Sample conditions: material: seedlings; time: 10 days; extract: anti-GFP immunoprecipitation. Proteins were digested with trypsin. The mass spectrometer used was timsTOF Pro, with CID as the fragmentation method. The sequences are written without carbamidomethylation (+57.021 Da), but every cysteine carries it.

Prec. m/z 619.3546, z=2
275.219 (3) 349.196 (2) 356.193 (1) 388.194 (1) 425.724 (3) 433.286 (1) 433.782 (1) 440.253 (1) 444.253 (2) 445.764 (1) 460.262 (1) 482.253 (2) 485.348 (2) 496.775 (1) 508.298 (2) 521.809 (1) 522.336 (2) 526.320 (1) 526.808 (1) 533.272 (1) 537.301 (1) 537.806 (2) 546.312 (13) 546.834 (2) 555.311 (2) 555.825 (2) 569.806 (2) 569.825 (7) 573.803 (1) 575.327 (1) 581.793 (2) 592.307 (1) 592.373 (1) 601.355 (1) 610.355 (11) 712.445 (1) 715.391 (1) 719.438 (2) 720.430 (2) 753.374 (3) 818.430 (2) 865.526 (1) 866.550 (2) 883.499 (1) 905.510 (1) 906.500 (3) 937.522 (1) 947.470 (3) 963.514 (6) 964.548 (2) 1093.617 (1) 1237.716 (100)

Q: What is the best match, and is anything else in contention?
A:
#1 VSADHRSPLKK (prob. 0.95)

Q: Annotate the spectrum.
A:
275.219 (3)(unassigned) 349.196 (2)(unassigned) 356.193 (1)(unassigned) 388.194 (1)(unassigned) 425.724 (3)(unassigned) 433.286 (1)(unassigned) 433.782 (1)(unassigned) 440.253 (1)(unassigned) 444.253 (2)(unassigned) 445.764 (1)(unassigned) 460.262 (1)(unassigned) 482.253 (2)(b9++) 485.348 (2)(y4) 496.775 (1)(unassigned) 508.298 (2)(unassigned) 521.809 (1)(unassigned) 522.336 (2)(unassigned) 526.320 (1)(unassigned) 526.808 (1)(unassigned) 533.272 (1)(unassigned) 537.301 (1)(b10-H2O++) 537.806 (2)(unassigned) 546.312 (13)(b10++) 546.834 (2)(unassigned) 555.311 (2)(unassigned) 555.825 (2)(unassigned) 569.806 (2)(unassigned) 569.825 (7)(y10++) 573.803 (1)(unassigned) 575.327 (1)(unassigned) 581.793 (2)(unassigned) 592.307 (1)(unassigned) 592.373 (1)(unassigned) 601.355 (1)(unassigned) 610.355 (11)(precursor-H2O++) 712.445 (1)(unassigned) 715.391 (1)(unassigned) 719.438 (2)(unassigned) 720.430 (2)(unassigned) 753.374 (3)(b7) 818.430 (2)(unassigned) 865.526 (1)(y7) 866.550 (2)(unassigned) 883.499 (1)(unassigned) 905.510 (1)(unassigned) 906.500 (3)(unassigned) 937.522 (1)(unassigned) 947.470 (3)(unassigned) 963.514 (6)(b9) 964.548 (2)(unassigned) 1093.617 (1)(unassigned) 1237.716 (100)(precursor)

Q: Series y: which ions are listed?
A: y4, y7 and y10.

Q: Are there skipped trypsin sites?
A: Missed cleavage count: 2; located after R6 and K10.

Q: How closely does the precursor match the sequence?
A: The calculated value is m/z 619.3542, and the resulting error is +0.6 ppm.